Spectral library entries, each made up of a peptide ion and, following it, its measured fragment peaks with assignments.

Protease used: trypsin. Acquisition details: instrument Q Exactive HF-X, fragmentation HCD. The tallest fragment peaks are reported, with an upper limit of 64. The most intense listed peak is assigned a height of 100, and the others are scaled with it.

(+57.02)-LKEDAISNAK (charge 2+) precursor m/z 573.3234
101.073	15	?
102.057	12	E immonium
110.073	10	?
129.104	97	y1-H2O+
130.088	23	y1-NH3+
136.064	7	?
136.078	10	?
141.104	14	?
143.120	100	a1+
144.104	7	?
147.115	40	y1+
159.115	11	?
173.131	80	?
175.122	7	?
201.126	19	y2-NH3+
204.138	12	?
217.013	5	?
217.037	6	?
218.153	49	y2+
225.163	6	?
226.122	7	?
243.080	8	?
254.189	17	?
274.193	8	?
299.211	21	b2+
300.931	18	?
305.187	20	?
315.172	5	y3-NH3+
358.215	10	?
399.242	6	?
417.167	10	?
419.230	14	y4+
455.214	10	?
460.282	12	?
468.252	8	?
488.265	32	y9++
497.295	15	?
514.269	19	?
542.765	7	?
550.808	13	?
556.275	6	?
564.273	16	?
564.799	15	?
569.303	6	?
571.295	7	?
603.353	12	y6+
632.329	6	?
633.309	9	?
684.327	7	?
686.320	31	?
718.379	16	y7+
762.428	6	?
774.377	11	?
799.395	22	?
800.387	6	?
829.410	7	y8-H2O+
847.427	77	y8+
869.395	10	?
910.399	14	?
927.423	14	?
928.442	39	?
960.492	5	?
975.524	20	y9+
999.493	10	?
Reliability: 90%

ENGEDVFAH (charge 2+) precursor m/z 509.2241
101.073	17	?
102.057	11	a1+
110.073	17	H immonium
120.083	22	F immonium
129.104	47	?
130.088	24	?
136.077	22	?
147.115	36	?
156.079	56	y1+
157.078	14	?
157.136	25	?
159.094	11	?
175.121	7	?
181.063	7	?
185.073	47	?
185.131	8	?
187.074	8	?
191.087	16	?
219.082	12	?
226.085	17	b2-H2O+
227.117	27	y2+
233.167	7	?
235.147	15	?
238.085	11	?
246.185	8	?
253.122	7	?
270.164	96	?
283.144	18	?
288.174	21	?
298.159	28	?
300.942	6	?
303.207	13	?
347.143	15	?
349.116	8	?
367.128	8	?
369.197	11	?
374.187	23	y3+
374.244	12	?
390.701	6	?
457.205	8	?
473.260	9	y4+
492.141	8	?
498.241	9	?
500.273	100	?
502.307	7	?
577.305	7	?
588.287	22	y5+
589.273	9	?
626.301	13	?
631.350	10	?
669.344	42	?
670.347	75	?
702.387	81	?
746.411	6	?
754.357	29	?
774.350	8	y7+
781.384	7	?
798.407	12	?
815.468	10	?
825.444	7	?
833.504	9	?
853.418	6	?
869.445	6	?
879.428	6	?
Reliability: 99%

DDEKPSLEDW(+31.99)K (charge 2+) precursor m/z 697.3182
101.072	8	?
102.056	5	E immonium
110.072	4	?
120.082	10	?
129.104	91	y1-H2O+
130.088	38	y1-NH3+
136.077	8	?
147.115	100	y1+
175.121	8	?
185.094	12	internal PS
203.067	5	a2+
210.027	7	?
225.101	15	?
231.064	17	b2+
240.137	28	internal EK-H2O
257.126	4	?
258.145	6	internal EK
283.147	14	?
300.934	9	?
311.139	4	?
312.181	7	?
329.147	5	?
347.174	4	y2-H2O+
360.108	11	b3+
365.188	11	y2+
426.167	9	?
488.199	4	b4+
517.768	8	y8++
539.302	4	?
542.251	13	internal PSLED
553.288	19	?
553.782	5	?
582.283	6	y9++
633.334	5	?
663.817	4	?
664.828	11	?
665.304	5	?
670.329	4	?
679.295	4	?
680.318	4	?
686.370	6	?
688.310	15	p-H2O++
722.325	4	y5+
738.319	4	?
760.325	25	internal PSLEDW(+31.99)
785.366	4	b7+
799.377	6	?
849.430	5	?
880.388	5	?
888.419	17	y7-H2O+
894.430	10	?
894.911	6	?
896.381	4	?
901.484	8	?
902.472	5	?
906.432	51	y7+
914.406	6	b8+
951.419	5	?
1017.449	7	?
1029.451	21	b9+
1034.513	4	y8+
1066.466	7	?
1082.437	4	?
1247.519	23	b10+
Reliability: 90%